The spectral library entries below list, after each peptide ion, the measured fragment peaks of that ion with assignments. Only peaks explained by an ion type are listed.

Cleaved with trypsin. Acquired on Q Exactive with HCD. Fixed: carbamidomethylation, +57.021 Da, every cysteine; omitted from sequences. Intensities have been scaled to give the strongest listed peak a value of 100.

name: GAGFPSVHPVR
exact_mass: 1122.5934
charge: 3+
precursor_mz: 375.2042
mz: [101.072, 110.072, 120.081, 129.066, 175.119, 186.087, 186.123, 254.654, 304.190, 347.704, 371.241, 396.230, 508.300, 607.368, 694.401, 791.453]
intensity: [53.9, 33.4, 100.0, 30.0, 58.4, 8.4, 7.8, 10.5, 7.8, 9.3, 48.7, 63.4, 34.3, 13.3, 33.4, 35.8]
assignment: ["a2", "imm H", "imm F", "b2", "y1", "b3", "y3++", "y4++", "y5++", "y6++", "y3", "y7++", "y4", "y5", "y6", "y7"]
Confidence: confident, 99%